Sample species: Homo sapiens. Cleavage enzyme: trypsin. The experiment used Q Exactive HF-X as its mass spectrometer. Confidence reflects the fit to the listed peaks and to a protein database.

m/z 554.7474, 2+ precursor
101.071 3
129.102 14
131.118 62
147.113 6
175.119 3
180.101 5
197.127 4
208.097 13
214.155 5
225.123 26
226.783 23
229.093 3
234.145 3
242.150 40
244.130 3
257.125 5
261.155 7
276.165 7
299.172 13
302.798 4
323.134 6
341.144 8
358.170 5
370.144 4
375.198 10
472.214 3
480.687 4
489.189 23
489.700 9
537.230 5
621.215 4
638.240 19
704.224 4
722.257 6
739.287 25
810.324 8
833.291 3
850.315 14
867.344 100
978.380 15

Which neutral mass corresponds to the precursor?
Using (m/z − 1.00728) × 2, the mass is 1107.480 Da.

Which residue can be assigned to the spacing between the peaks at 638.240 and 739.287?
Measured gap 101.047 versus residue mass 101.048: a match to threonine (T).

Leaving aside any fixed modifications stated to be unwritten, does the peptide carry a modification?
Affirmative: methylthio (MMTS) blocking on C6.

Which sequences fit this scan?
LQGATC(mmts)NNNK (confidence 99%)

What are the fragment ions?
{"867.34": "y8", "242.15": "b2", "225.12": "b2-NH3", "739.29": "y6", "638.24": "y5", "978.38": "y9-NH3", "129.10": "y1-H2O", "850.32": "y8-NH3", "299.17": "b3", "375.20": "y3", "810.32": "y7", "261.16": "y2", "722.26": "y6-NH3", "147.11": "y1", "214.16": "a2", "257.13": "int. QGA", "358.17": "y3-NH3", "621.22": "y5-NH3", "370.14": "y6²⁺", "101.07": "imm Q", "244.13": "y2-NH3", "472.21": "y4-NH3", "229.09": "int. NN"}

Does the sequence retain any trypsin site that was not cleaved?
The peptide contains none.

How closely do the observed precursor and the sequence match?
Computed m/z 554.7473, giving +0.1 ppm error.

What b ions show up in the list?
b2 and b3.

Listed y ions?
y1, y2, y3, y5, y6, y7 and y8.